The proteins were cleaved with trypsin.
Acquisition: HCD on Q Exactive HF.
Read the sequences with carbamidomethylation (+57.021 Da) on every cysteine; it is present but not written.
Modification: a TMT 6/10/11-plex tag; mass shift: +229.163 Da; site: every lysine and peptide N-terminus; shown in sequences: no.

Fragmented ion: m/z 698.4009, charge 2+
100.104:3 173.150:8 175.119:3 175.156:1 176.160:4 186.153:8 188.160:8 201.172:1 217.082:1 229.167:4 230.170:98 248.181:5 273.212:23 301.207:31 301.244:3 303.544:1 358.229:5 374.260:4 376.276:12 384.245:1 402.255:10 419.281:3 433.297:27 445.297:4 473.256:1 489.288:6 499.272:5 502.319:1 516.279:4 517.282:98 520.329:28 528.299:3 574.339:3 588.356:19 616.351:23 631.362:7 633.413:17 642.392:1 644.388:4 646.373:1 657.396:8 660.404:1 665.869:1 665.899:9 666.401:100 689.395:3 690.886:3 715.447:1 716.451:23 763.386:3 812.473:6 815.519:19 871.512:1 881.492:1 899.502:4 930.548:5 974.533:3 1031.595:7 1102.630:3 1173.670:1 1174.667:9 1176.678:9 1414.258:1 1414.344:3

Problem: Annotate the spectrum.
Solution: 666.401 precursor-64^2, 517.282 b3, 230.170 tag ion, 301.207 b1, 520.329 y3, 433.297 y2, 616.351 b4, 273.212 a1, 716.451 y5-64, 588.356 a4, 815.519 y6-64, 633.413 y4, 376.276 y1, 402.255 b2, 1031.595 y8-64, 812.473 b6-64, 489.288 a3, 930.548 y7-64, 499.272 b3-18, 899.502 b7-64, 374.260 a2, 689.395 precursor-18^2, 763.386 b5, 384.245 b2-18, 502.319 y3-18, 217.082 TD internal

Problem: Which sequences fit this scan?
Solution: ATDVM(ox)LSGK - 99%

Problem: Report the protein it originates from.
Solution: Adenosylhomocysteinase (EHUX00137_LOCUS45828, A0A6V2YQE6), residues 279 to 287; it is shared, with other genes numbering 2.

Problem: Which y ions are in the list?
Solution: y1, y2, y3 and y4.

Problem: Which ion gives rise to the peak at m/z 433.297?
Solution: The m/z 433.297 peak is y2, meaning the last 2 residues (GK), charge 1+.